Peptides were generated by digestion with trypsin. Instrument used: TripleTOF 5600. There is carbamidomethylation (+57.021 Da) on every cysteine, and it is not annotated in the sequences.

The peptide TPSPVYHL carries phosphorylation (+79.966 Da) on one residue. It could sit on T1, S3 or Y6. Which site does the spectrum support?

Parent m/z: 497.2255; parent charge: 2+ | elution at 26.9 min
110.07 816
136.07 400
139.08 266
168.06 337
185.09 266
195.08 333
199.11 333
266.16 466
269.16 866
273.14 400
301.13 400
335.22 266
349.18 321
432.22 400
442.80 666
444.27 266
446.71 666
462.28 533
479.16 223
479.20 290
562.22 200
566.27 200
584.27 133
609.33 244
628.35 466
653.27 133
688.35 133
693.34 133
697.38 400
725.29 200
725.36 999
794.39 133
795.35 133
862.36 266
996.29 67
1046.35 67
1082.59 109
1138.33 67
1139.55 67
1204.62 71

With the modification on S3 there is a fit to b_2 at 199.11 and y_6 at 795.35; with it on T1 there is not. y_3 at 432.22 and y_5 at 628.35 will fit S3 but will not fit Y6. The modified residue is S3: TPS(ph)PVYHL.

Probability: 99%
Assigned peaks: 269.16 -> y_2 +HL, 432.22 -> y_3 +Y, 628.35 -> y_5 +PV, 795.35 -> y_6 +S(ph), 199.11 -> b_2 +TP, 725.29 -> b_6, 862.36 -> b_7 +H, 697.38 -> y_6-H3PO4, 349.18 -> y_6-H3PO4(2+), 110.07 -> imm. H